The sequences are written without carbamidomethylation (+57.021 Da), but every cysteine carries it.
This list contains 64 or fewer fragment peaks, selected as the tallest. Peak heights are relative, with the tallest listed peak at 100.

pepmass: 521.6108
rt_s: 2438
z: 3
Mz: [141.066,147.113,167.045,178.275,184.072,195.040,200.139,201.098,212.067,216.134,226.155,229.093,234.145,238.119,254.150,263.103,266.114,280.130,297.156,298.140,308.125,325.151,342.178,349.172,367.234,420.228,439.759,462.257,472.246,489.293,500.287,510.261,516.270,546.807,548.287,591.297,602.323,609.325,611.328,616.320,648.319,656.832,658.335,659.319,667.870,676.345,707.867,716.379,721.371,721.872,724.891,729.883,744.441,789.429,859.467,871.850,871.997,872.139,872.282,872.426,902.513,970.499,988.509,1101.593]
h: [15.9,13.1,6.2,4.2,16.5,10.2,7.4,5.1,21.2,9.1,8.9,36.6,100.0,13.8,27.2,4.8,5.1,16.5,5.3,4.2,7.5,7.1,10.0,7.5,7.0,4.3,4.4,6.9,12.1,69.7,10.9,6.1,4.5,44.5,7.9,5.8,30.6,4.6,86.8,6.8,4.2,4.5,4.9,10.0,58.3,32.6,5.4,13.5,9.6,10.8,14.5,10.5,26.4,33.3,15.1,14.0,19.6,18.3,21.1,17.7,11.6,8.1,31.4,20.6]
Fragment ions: y1+ = 147.11; y2+ = 234.15; y3+ = 349.17; y4+ = 462.26; y5+ = 609.33; y7++ = 439.76; y8++ = 489.29; y9++ = 546.81; y10++ = 611.33; y11++ = 667.87; y12++ = 724.89; b2+ = 229.09; b3+ = 342.18; y2-H2O+ = 216.13; y10-H2O++ = 602.32; y12-NH3++ = 716.38; b2-NH3+ = 212.07; b3-NH3+ = 325.15; b11-NH3++ = 656.83; a2+ = 201.10
Peptide call: NNIEDVRLFLDSK
Estimated confidence: 99%
Mods: none; Error: +0.4 ppm; Explained intensity: 50%; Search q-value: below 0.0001; Protein: Cyclin-G-associated kinase (GAK, O14976); Residues: 433-445; Species: Homo sapiens; Precursor neutral mass: 1561.811 Da

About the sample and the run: The study covers Homo sapiens and Mus musculus. The sample: genotype: JMJD5 catalytically dead mutant. For digestion, trypsin was used. Run on Orbitrap Fusion Lumos, fragmented with HCD.